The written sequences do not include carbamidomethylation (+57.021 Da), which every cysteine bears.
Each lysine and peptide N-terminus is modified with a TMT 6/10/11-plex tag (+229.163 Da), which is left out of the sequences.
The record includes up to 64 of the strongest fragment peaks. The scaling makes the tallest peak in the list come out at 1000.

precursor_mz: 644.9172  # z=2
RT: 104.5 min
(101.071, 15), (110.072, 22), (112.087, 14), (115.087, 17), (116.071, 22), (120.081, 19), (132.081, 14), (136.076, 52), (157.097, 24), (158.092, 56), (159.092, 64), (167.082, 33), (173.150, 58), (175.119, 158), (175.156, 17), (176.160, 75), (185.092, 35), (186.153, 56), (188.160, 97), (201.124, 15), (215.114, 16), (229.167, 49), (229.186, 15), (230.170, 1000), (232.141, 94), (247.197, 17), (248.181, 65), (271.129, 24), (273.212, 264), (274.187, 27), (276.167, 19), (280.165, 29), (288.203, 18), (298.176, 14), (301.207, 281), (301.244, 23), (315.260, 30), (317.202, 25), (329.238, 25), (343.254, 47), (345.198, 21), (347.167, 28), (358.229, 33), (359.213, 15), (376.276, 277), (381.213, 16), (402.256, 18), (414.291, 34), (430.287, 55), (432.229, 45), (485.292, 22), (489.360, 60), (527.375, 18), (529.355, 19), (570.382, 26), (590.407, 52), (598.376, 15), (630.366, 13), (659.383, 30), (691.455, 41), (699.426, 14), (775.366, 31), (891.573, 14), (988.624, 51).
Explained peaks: {"whole tag": 230.170, "a1+": 273.212, "int PSI-H2O": 280.165, "int PSI": 298.176, "b1+": 301.207, "y1+": 376.276, "b3+": 485.292, "y2+": 489.360, "a4+": 570.382, "y3+": 590.407, "b4+": 598.376, "y4+": 691.455, "b5+": 699.426, "y6+": 891.573, "y7+": 988.624}
Best candidate: APSITTIK (secure, 99%)
Modifications: only the fixed ones | Elemental formula: C53[13C]8H107N11[15N]2O16 | Calculated monoisotopic mass: 1287.8168 Da | Precursor mass error: +2.4 ppm | Matched intensity: 56% | Backbone bonds with an ion: 7 of 7 | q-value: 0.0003 | Observed mass: 1287.820 Da | Order not fixed by the main ion series: none

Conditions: Digest: trypsin. Spectra were acquired by HCD fragmentation; the instrument was Q Exactive HF.